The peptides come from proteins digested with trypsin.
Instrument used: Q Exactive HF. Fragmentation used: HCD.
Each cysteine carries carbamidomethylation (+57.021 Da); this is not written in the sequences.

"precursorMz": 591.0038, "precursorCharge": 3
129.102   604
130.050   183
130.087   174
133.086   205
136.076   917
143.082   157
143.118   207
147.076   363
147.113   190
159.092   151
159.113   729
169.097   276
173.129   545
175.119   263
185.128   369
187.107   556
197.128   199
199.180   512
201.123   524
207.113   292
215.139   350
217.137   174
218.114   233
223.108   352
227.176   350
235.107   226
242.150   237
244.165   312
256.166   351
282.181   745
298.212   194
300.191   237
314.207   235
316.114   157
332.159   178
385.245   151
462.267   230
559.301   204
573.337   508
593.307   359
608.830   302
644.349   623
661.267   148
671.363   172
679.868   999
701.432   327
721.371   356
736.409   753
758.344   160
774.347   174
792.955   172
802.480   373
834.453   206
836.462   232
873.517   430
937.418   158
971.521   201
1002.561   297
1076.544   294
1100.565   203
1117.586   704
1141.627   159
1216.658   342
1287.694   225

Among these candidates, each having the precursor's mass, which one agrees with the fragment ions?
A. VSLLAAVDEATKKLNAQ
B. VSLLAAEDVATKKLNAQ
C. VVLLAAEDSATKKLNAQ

The answer is VSLLAAVDEATKKLNAQ, option A. A count of matched b and y ions gives 20 for A, 17 for B and 8 for C.

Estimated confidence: secure
Annotated peaks: 679.868 y13++, 736.409 y14++, 282.181 b3-H2O+, 159.113 a2+, 1117.586 y10+, 644.349 y12++, 187.107 b2+, 173.129 internal-SL-CO, 201.123 internal-SL, 199.180 internal-LL-CO, 573.337 y5+, 873.517 y8+, 802.480 y7+, 185.128 internal-LA, 147.076 y1+, 256.166 internal-LAA, 227.176 internal-LL, 1216.658 y11+, 701.432 y6+, 608.830 y11++, 1002.561 y9+, 169.097 b2-H2O+, 242.150 internal-AAV, 300.191 b3+, 314.207 internal-SLL, 218.114 y2+, 836.462 y16++, 1287.694 y12+, 559.301 y10++, 1100.565 y10-NH3+, 298.212 internal-LLA, 130.050 y1-NH3+, 332.159 y3+, 671.363 y13-NH3++, 792.955 y15++, 143.082 internal-AA, 316.114 internal-DEA, 385.245 internal-SLLA